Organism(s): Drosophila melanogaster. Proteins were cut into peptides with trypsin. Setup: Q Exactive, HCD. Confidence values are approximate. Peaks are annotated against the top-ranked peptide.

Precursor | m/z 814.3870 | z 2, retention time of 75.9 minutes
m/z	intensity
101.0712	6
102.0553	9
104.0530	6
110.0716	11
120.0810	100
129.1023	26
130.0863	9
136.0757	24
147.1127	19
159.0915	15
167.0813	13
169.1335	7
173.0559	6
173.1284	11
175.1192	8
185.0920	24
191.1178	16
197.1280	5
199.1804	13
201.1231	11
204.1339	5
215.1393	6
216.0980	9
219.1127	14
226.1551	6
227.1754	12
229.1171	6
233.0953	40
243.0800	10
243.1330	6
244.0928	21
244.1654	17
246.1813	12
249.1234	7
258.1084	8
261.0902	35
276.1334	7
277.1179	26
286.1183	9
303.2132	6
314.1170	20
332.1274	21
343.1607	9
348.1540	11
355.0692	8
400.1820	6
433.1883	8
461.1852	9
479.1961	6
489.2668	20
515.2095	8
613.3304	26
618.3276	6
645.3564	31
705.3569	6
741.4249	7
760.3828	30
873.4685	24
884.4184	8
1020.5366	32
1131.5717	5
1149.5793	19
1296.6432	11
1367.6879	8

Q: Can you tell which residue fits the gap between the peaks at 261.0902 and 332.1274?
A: The step is 71.0372; alanine (A) has residue mass 71.0371 and matches it.

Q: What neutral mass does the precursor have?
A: 1626.759 Da, i.e. (m/z − 1.00728) × 2.

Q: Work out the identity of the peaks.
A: y1 +K at 147.1127, y2 +V at 246.1813, y4 +NE at 489.2668, y6 +GV at 645.3564, y7 +D at 760.3828, y8 +L at 873.4685, y9 +F at 1020.5366, y10 +E at 1149.5793, y11 +F at 1296.6432, y12 +A at 1367.6879, b2 +EM at 261.0902, b3 +A at 332.1274, b4 +F at 479.1961, y1-H2O at 129.1023, y1-NH3 at 130.0863, y10-H2O at 1131.5717, b2-H2O at 243.0800, b3-H2O at 314.1170, b4-H2O at 461.1852, a1 at 102.0553, a2 at 233.0953, internal-DG at 173.0559, internal-AF-CO at 191.1178, internal-LD-CO at 201.1231, internal-NE-CO at 216.0980, internal-AF at 219.1127, internal-LD at 229.1171, internal-NE at 244.0928, internal-FE-CO at 249.1234, internal-FE at 277.1179, internal-VNE at 343.1607, internal-AFE at 348.1540, internal-GVNE at 400.1820, M immonium at 104.0530, F immonium at 120.0810

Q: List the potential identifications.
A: EMAFEFLDGVNEVK, almost certain, 99%

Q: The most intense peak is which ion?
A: The peak at m/z 120.0810 is assigned to F immonium, which represents the immonium ion of phenylalanine.

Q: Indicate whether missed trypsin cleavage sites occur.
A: None.

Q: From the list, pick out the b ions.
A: b2, b3 and b4.